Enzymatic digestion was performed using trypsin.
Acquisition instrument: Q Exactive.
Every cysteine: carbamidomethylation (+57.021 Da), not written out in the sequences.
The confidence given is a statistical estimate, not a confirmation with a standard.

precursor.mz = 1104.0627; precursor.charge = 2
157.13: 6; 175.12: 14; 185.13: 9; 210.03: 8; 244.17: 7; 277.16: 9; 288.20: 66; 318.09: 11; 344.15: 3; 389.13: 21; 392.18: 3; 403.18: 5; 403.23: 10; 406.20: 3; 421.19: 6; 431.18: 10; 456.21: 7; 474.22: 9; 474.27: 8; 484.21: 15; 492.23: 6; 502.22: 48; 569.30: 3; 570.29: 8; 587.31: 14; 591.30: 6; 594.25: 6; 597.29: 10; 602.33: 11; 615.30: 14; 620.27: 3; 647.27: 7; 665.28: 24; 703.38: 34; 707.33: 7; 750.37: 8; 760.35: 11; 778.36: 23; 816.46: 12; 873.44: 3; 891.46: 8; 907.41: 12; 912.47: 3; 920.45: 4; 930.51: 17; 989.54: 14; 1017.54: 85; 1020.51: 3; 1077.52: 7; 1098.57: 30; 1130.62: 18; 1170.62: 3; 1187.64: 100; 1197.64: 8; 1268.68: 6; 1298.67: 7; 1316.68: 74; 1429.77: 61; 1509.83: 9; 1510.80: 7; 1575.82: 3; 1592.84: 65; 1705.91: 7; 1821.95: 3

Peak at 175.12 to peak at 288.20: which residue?
It works out to 113.08, which fits leucine or isoleucine (L/I) (residue mass 113.08).

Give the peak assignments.
175.12 = y_1, 288.20 = y_2, 403.23 = y_3, 474.27 = y_4, 602.33 = y_5, 703.38 = y_6, 816.46 = y_7, 930.51 = y_8, 1017.54 = y_9, 1130.62 = y_10, 1187.64 = y_11, 1316.68 = y_12, 1429.77 = y_13, 1592.84 = y_14, 1705.91 = y_15, 185.13 = b_2, 502.22 = b_5, 615.30 = b_6, 778.36 = b_7, 891.46 = b_8, 1077.52 = b_10, 1170.62 = y_11-NH3, 1298.67 = y_12-H2O, 1575.82 = y_14-NH3, 484.21 = b_5-H2O, 597.29 = b_6-H2O, 873.44 = b_8-H2O, 157.13 = a_2, 244.17 = a_3, 474.22 = a_5, 587.31 = a_6, 750.37 = a_7, 277.16 = int IY, 318.09 = int SDD, 344.15 = int DDI, 389.13 = int ASDD, 392.18 = int DIY, 406.20 = int YLE, 431.18 = int SDDI

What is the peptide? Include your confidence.
1) IASDDIYLEGISNITQADIR - 99%

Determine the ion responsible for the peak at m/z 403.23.
m/z 403.23 is identified as y_3, representing the last 3 residues (DIR), charge 1+.

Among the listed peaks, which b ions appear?
b2, b5, b6, b7, b8 and b10.

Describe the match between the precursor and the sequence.
The computed m/z is 1104.0631; the error is therefore -0.4 ppm.